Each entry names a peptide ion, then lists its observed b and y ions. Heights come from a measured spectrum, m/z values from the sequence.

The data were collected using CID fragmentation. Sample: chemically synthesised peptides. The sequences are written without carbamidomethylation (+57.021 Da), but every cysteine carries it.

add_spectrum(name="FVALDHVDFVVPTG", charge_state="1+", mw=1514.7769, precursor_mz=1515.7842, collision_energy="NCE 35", data={546.29: (2, "b5+"), 683.35: (20, "b6+"), 734.37: (2, "y7+"), 782.42: (73, "b7+"), 833.44: (2, "y8+"), 897.45: (84, "b8+"), 970.50: (10, "y9+"), 1044.51: (154, "b9+"), 1085.53: (3, "y10+"), 1143.58: (453, "b10+"), 1198.61: (8, "y11+"), 1242.65: (999, "b11+"), 1269.65: (4, "y12+"), 1339.70: (16, "b12+"), 1440.75: (29, "b13+")})

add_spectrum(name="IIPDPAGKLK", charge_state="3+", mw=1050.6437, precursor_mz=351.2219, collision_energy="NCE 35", data={147.11: (1, "y1+"), 223.16: (1, "y4++"), 227.18: (154, "b2+"), 258.68: (1, "y5++"), 260.20: (1, "y2+"), 307.21: (40, "y6++"), 324.23: (1, "b3+"), 364.72: (1, "y7++"), 413.25: (999, "y8++"), 439.26: (6, "b4+"), 445.31: (1, "y4+"), 453.28: (1, "b9++"), 469.79: (6, "y9++"), 516.35: (1, "y5+"), 536.31: (1, "b5+"), 613.40: (14, "y6+"), 728.43: (1, "y7+")})

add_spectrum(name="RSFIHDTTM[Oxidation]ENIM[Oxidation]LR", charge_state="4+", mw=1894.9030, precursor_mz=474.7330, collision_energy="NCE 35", data={144.61: (2, "y2++"), 175.12: (113, "y1+"), 218.12: (34, "y3++"), 244.14: (51, "b2+"), 274.66: (127, "y4++"), 286.48: (9, "b7+++"), 288.20: (350, "y2+"), 320.16: (6, "b8+++"), 321.18: (30, "b5++"), 331.69: (67, "y5++"), 369.17: (135, "b9+++"), 378.69: (48, "b6++"), 391.21: (119, "b3+"), 396.21: (36, "y6++"), 412.19: (452, "b10+++"), 429.22: (157, "b7++"), 435.24: (999, "y3+"), 450.20: (559, "b11+++"), 469.73: (57, "y7++"), 479.74: (87, "b8++"), 487.90: (373, "b12+++"), 502.57: (18, "y12+++"), 504.29: (52, "b4+"), 520.25: (9, "y8++"), 548.32: (505, "y4+"), 551.60: (27, "y13+++"), 553.26: (333, "b9++"), 570.77: (12, "y9++"), 574.60: (67, "b14+++"), 580.61: (431, "y14+++"), 617.78: (410, "b10++"), 628.29: (34, "y10++"), 641.35: (24, "b5+"), 662.37: (185, "y5+"), 674.80: (670, "b11++"), 731.34: (98, "b12++"), 753.36: (4, "y12++"), 756.38: (24, "b6+"), 791.41: (48, "y6+"), 804.86: (48, "b13++"), 857.43: (2, "b7+"), 861.40: (4, "b14++"), 938.44: (1, "y7+"), 958.47: (1, "b8+"), 1039.49: (1, "y8+")})

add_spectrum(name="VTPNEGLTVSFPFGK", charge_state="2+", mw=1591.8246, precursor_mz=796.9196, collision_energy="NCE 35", data={298.18: (1, "b3+"), 351.20: (4, "y3+"), 391.22: (2, "y7++"), 412.22: (3, "b4+"), 448.26: (67, "y4+"), 498.28: (3, "y9++"), 526.79: (3, "y10++"), 541.26: (14, "b5+"), 591.31: (3, "y11++"), 595.32: (48, "y5+"), 598.28: (6, "b6+"), 648.34: (15, "y12++"), 682.36: (96, "y6+"), 696.86: (999, "y13++"), 711.37: (30, "b7+"), 747.39: (28, "y14++"), 781.42: (37, "y7+"), 812.41: (8, "b8+"), 882.47: (48, "y8+"), 911.48: (34, "b9+"), 995.56: (11, "y9+"), 998.52: (28, "b10+"), 1052.58: (44, "y10+"), 1145.58: (22, "b11+"), 1181.62: (7, "y11+"), 1242.64: (2, "b12+"), 1295.66: (3, "y12+"), 1389.70: (4, "b13+"), 1392.72: (31, "y13+"), 1446.73: (3, "b14+"), 1493.76: (1, "y14+")})

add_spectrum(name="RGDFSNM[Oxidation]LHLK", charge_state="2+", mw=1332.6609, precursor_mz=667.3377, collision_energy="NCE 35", data={214.13: (7, "b2+"), 260.20: (56, "y2+"), 282.13: (1, "b5++"), 329.16: (154, "b3+"), 329.19: (154, "y5++"), 339.15: (2, "b6++"), 386.21: (2, "y6++"), 397.26: (61, "y3+"), 412.67: (37, "b7++"), 429.73: (2, "y7++"), 469.21: (8, "b8++"), 476.23: (14, "b4+"), 503.26: (5, "y8++"), 510.34: (34, "y4+"), 537.74: (999, "b9++"), 589.29: (13, "y10++"), 594.28: (587, "b10++"), 677.30: (21, "b6+"), 771.42: (9, "y6+"), 824.34: (70, "b7+"), 858.45: (18, "y7+"), 937.42: (254, "b8+"), 1005.52: (156, "y8+"), 1074.48: (155, "b9+"), 1120.55: (10, "y9+"), 1177.57: (10, "y10+"), 1187.56: (36, "b10+")})

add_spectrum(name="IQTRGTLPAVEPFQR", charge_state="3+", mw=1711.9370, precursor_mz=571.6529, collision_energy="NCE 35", data={175.12: (27, "y1+"), 242.15: (37, "b2+"), 250.15: (2, "b4++"), 274.15: (178, "y4++"), 303.18: (35, "y2+"), 329.19: (26, "b6++"), 338.67: (25, "y5++"), 343.20: (6, "b3+"), 385.73: (88, "b7++"), 388.21: (87, "y6++"), 434.26: (70, "b8++"), 450.25: (56, "y3+"), 469.77: (391, "b9++"), 472.25: (847, "y8++"), 499.30: (30, "b4+"), 519.31: (393, "b10++"), 528.80: (54, "y9++"), 547.30: (999, "y4+"), 556.32: (16, "b5+"), 579.32: (2, "y10++"), 583.83: (225, "b11++"), 607.83: (4, "y11++"), 632.36: (11, "b12++"), 657.37: (64, "b6+"), 676.34: (487, "y5+"), 685.88: (18, "y12++"), 705.89: (6, "b13++"), 736.40: (216, "y13++"), 769.92: (22, "b14++"), 770.45: (758, "b7+"), 775.41: (215, "y6+"), 800.43: (31, "y14++"), 846.45: (67, "y7+"), 867.50: (5, "b8+"), 938.54: (148, "b9+"), 943.50: (135, "y8+"), 1037.61: (75, "b10+"), 1056.58: (2, "y9+"), 1157.63: (1, "y10+"), 1166.65: (58, "b11+")})

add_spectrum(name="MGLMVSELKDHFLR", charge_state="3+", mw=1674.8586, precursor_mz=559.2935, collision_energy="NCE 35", data={218.14: (2, "y3++"), 286.67: (2, "y4++"), 495.26: (6, "b9++"), 529.29: (28, "y8++"), 552.78: (1, "b10++"), 572.81: (590, "y9++"), 621.30: (30, "b11++"), 622.34: (682, "y10++"), 694.84: (15, "b12++"), 744.41: (478, "y12++"), 748.34: (25, "b7+"), 751.38: (12, "b13++"), 772.92: (999, "y13++"), 815.45: (35, "y6+"), 861.42: (8, "b8+"), 928.54: (21, "y7+"), 989.52: (3, "b9+"), 1057.58: (5, "y8+"), 1104.54: (15, "b10+"), 1144.61: (12, "y9+"), 1243.68: (2, "y10+"), 1374.72: (1, "y11+"), 1388.67: (1, "b12+")})

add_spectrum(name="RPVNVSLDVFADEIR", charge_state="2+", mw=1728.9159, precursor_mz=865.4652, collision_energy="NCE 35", data={254.16: (11, "b2+"), 288.20: (272, "y2+"), 353.23: (35, "b3+"), 417.25: (245, "y3+"), 425.23: (20, "y7++"), 441.25: (18, "b8++"), 467.27: (36, "b4+"), 532.27: (43, "y4+"), 539.28: (32, "y9++"), 564.31: (75, "b10++"), 566.34: (69, "b5+"), 599.83: (85, "b11++"), 603.31: (70, "y5+"), 632.33: (17, "y11++"), 653.37: (52, "b6+"), 657.35: (98, "b12++"), 689.35: (54, "y12++"), 750.38: (103, "y6+"), 766.46: (146, "b7+"), 778.41: (65, "b14++"), 787.41: (81, "y14++"), 849.45: (999, "y7+"), 881.48: (695, "b8+"), 964.47: (86, "y8+"), 980.55: (125, "b9+"), 1077.56: (22, "y9+"), 1127.62: (54, "b10+"), 1164.59: (91, "y10+"), 1198.66: (79, "b11+"), 1263.66: (44, "y11+"), 1313.68: (472, "b12+"), 1377.70: (20, "y12+"), 1442.73: (315, "b13+"), 1476.77: (11, "y13+"), 1555.81: (113, "b14+"), 1573.82: (86, "y14+")})

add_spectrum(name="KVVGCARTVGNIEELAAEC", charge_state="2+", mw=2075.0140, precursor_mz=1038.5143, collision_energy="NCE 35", data={308.09: (11, "y2+"), 327.24: (12, "b3+"), 379.13: (15, "y3+"), 384.26: (6, "b4+"), 450.17: (27, "y4+"), 486.28: (12, "b9++"), 544.29: (17, "b5+"), 563.25: (39, "y5+"), 571.81: (8, "b11++"), 615.33: (29, "b6+"), 628.35: (25, "b12++"), 692.29: (52, "y6+"), 692.87: (52, "b13++"), 731.35: (6, "y13++"), 757.39: (110, "b14++"), 771.43: (50, "b7+"), 813.94: (261, "b15++"), 821.33: (39, "y7+"), 846.89: (6, "y15++"), 849.45: (542, "b16++"), 872.48: (37, "b8+"), 875.40: (10, "y16++"), 884.97: (532, "b17++"), 924.93: (17, "y17++"), 934.42: (9, "y8+"), 949.49: (999, "b18++"), 971.55: (157, "b9+"), 974.47: (37, "y18++"), 1028.57: (55, "b10+"), 1048.46: (3, "y9+"), 1105.48: (18, "y10+"), 1142.61: (65, "b11+"), 1204.55: (9, "y11+"), 1255.69: (117, "b12+"), 1305.60: (10, "y12+"), 1384.74: (142, "b13+"), 1461.70: (22, "y13+"), 1513.78: (121, "b14+"), 1532.74: (19, "y14+"), 1626.86: (108, "b15+"), 1692.77: (14, "y15+"), 1697.90: (49, "b16+"), 1749.79: (54, "y16+"), 1768.94: (32, "b17+"), 1848.86: (18, "y17+"), 1897.98: (4, "b18+"), 1947.93: (5, "y18+")})

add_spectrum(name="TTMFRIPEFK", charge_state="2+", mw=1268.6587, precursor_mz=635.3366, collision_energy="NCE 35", data={203.10: (10, "b2+"), 294.18: (413, "y2+"), 317.18: (2, "y5++"), 319.16: (3, "b5++"), 334.14: (12, "b3+"), 395.23: (4, "y6++"), 423.22: (18, "y3+"), 424.23: (3, "b7++"), 468.77: (15, "y7++"), 488.75: (11, "b8++"), 520.28: (228, "y4+"), 534.29: (150, "y8++"), 562.28: (32, "b9++"), 584.81: (44, "y9++"), 637.31: (10, "b5+"), 750.40: (263, "b6+"), 789.46: (53, "y6+"), 847.45: (20, "b7+"), 936.53: (87, "y7+"), 976.49: (999, "b8+"), 1067.57: (99, "y8+"), 1123.56: (194, "b9+"), 1168.62: (5, "y9+")})

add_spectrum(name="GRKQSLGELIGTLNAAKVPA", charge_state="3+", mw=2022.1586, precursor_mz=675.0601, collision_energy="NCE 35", data={187.11: (1, "y2+"), 214.13: (1, "b2+"), 243.16: (1, "y5++"), 279.16: (1, "b5++"), 286.18: (18, "y3+"), 335.70: (1, "y7++"), 335.70: (1, "b6++"), 342.22: (2, "b3+"), 364.21: (1, "b7++"), 392.24: (2, "y8++"), 414.27: (18, "y4+"), 428.74: (4, "b8++"), 470.28: (2, "b4+"), 471.27: (6, "y10++"), 485.28: (41, "b9++"), 485.31: (41, "y5+"), 527.82: (12, "y11++"), 541.82: (63, "b10++"), 556.35: (14, "y6+"), 557.32: (7, "b5+"), 570.33: (19, "b11++"), 584.36: (4, "y12++"), 620.85: (17, "b12++"), 648.88: (9, "y13++"), 670.39: (1, "y7+"), 670.40: (1, "b6+"), 677.39: (2, "y14++"), 677.40: (2, "b13++"), 727.42: (3, "b7+"), 734.42: (31, "b14++"), 769.94: (28, "b15++"), 777.45: (2, "y16++"), 783.47: (10, "y8+"), 805.45: (120, "b16++"), 841.48: (4, "y17++"), 856.46: (8, "b8+"), 869.50: (245, "b17++"), 884.52: (7, "y9+"), 905.53: (27, "y18++"), 919.04: (999, "b18++"), 941.54: (25, "y10+"), 967.56: (4, "b19++"), 969.55: (7, "b9+"), 983.58: (1, "y19++"), 1054.63: (4, "y11+"), 1082.63: (5, "b10+"), 1139.65: (2, "b11+"), 1167.71: (2, "y12+"), 1240.70: (1, "b12+"), 1353.77: (1, "y14+"), 1353.78: (1, "b13+"), 1466.86: (1, "y15+"), 1538.86: (1, "b15+"), 1609.90: (1, "b16+")})

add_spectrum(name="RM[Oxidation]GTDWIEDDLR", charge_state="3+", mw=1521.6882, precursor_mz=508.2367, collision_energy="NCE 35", data={175.12: (36, "y1+"), 181.09: (6, "b3++"), 202.12: (2, "y3++"), 288.20: (67, "y2+"), 289.12: (11, "b5++"), 304.14: (4, "b2+"), 324.15: (112, "y5++"), 361.17: (6, "b3+"), 380.70: (192, "y6++"), 382.16: (174, "b6++"), 403.23: (50, "y3+"), 438.71: (856, "b7++"), 462.21: (14, "b4+"), 473.74: (59, "y7++"), 503.23: (15, "b8++"), 518.26: (239, "y4+"), 531.25: (5, "y8++"), 560.74: (51, "b9++"), 577.24: (50, "b5+"), 581.77: (3, "y9++"), 610.28: (5, "y10++"), 618.25: (54, "b10++"), 647.30: (999, "y5+"), 674.80: (37, "b11++"), 760.38: (84, "y6+"), 763.32: (272, "b6+"), 876.40: (86, "b7+"), 946.46: (1, "y7+"), 1005.45: (1, "b8+"), 1061.49: (1, "y8+"), 1235.50: (1, "b10+")})

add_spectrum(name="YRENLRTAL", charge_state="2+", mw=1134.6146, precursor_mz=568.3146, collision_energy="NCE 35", data={203.14: (49, "y2+"), 282.13: (6, "b4++"), 287.19: (5, "y5++"), 304.19: (84, "y3+"), 320.17: (257, "b2+"), 344.21: (3, "y6++"), 408.73: (42, "y7++"), 416.72: (852, "b6++"), 449.21: (353, "b3+"), 460.29: (201, "y4+"), 467.25: (389, "b7++"), 486.78: (121, "y8++"), 563.26: (21, "b4+"), 573.37: (137, "y5+"), 676.34: (295, "b5+"), 687.41: (442, "y6+"), 816.46: (999, "y7+"), 832.44: (15, "b6+"), 933.49: (4, "b7+"), 972.56: (2, "y8+"), 1004.53: (7, "b8+")})